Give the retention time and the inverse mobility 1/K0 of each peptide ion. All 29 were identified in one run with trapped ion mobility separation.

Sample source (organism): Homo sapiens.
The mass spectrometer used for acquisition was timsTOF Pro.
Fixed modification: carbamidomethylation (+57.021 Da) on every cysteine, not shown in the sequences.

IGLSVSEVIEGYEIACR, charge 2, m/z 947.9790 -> 1/K0 1.137, RT 87.4 min
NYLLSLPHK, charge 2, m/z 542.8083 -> 1/K0 0.912, RT 46.9 min
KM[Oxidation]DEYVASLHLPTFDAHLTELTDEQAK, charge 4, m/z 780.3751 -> 1/K0 0.940, RT 75.1 min
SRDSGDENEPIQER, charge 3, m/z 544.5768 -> 1/K0 0.781, RT 18.6 min
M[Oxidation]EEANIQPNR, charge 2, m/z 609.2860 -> 1/K0 0.885, RT 21.2 min
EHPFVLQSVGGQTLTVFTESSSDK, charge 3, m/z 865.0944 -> 1/K0 0.962, RT 77.3 min
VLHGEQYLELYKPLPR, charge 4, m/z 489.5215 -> 1/K0 0.855, RT 55.9 min
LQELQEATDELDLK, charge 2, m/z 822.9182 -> 1/K0 1.093, RT 64.5 min
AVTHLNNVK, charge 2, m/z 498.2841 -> 1/K0 0.840, RT 11.0 min
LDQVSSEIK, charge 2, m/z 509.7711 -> 1/K0 0.855, RT 30.6 min
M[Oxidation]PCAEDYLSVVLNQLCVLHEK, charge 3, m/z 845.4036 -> 1/K0 1.042, RT 101.7 min
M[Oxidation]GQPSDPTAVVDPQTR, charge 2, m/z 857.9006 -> 1/K0 1.038, RT 39.9 min
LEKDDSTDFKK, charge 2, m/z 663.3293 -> 1/K0 0.942, RT 14.9 min
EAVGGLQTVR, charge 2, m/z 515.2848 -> 1/K0 0.859, RT 32.4 min
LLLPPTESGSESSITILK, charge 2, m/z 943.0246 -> 1/K0 1.156, RT 76.7 min
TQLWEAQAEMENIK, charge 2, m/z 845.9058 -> 1/K0 1.078, RT 62.7 min
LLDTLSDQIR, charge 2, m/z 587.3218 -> 1/K0 0.918, RT 55.4 min
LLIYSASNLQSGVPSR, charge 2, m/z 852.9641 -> 1/K0 1.084, RT 68.4 min
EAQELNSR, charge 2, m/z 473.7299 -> 1/K0 0.807, RT 4.7 min
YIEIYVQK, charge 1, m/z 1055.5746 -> 1/K0 1.198, RT 46.1 min
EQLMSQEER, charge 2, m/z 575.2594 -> 1/K0 0.905, RT 24.1 min
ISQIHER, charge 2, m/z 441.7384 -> 1/K0 0.802, RT 2.4 min
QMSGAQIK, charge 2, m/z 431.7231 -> 1/K0 0.779, RT 14.8 min
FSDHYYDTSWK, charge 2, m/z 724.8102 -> 1/K0 0.981, RT 42.1 min
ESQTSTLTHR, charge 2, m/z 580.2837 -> 1/K0 0.874, RT 10.4 min
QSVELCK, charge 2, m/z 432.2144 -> 1/K0 0.790, RT 20.4 min
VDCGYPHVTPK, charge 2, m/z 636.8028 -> 1/K0 0.922, RT 27.5 min
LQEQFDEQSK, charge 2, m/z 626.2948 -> 1/K0 0.901, RT 27.4 min
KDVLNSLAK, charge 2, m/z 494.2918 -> 1/K0 0.860, RT 28.8 min